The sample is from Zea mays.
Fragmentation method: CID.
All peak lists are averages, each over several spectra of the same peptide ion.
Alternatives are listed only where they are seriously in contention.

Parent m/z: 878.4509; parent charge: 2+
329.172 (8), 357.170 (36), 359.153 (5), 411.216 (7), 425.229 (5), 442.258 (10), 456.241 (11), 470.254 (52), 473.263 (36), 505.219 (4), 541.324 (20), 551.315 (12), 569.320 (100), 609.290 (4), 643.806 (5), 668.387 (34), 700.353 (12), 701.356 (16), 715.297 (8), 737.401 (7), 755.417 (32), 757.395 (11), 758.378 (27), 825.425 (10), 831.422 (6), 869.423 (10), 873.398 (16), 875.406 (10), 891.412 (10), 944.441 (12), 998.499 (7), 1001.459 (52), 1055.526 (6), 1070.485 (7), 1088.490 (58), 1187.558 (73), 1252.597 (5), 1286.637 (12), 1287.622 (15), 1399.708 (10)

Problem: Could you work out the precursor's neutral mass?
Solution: 1754.887 Da [(m/z − 1.00728) × 2].

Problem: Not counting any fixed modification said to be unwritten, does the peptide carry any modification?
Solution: Modifications to report: none.

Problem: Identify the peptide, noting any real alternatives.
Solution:
1. DGAILVVSGADGPMPQTK [firm]

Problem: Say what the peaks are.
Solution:
329.172: a4
357.170: b4
442.258: a5
456.241: y4-NH3
470.254: b5
473.263: y4
541.324: a6
551.315: b6-H2O
569.320: b6
643.806: y13²⁺
668.387: b7
700.353: y14²⁺
701.356: y6
737.401: b8-H2O
755.417: b8
758.378: y7
869.423: precursor-H2O²⁺
873.398: y8
944.441: y9
998.499: b11
1001.459: y10
1055.526: b12
1070.485: y11-H2O
1088.490: y11
1187.558: y12
1286.637: y13
1287.622: y13 M+1
1399.708: y14

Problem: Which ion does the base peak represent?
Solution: The peak at m/z 569.320 belongs to b6, i.e. the first 6 residues (DGAILV), charge 1+.

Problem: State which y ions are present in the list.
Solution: y4, y6, y7, y8, y9, y10, y11, y12, y13 and y14.

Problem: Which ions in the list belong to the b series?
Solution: b4, b5, b6, b7, b8, b11 and b12.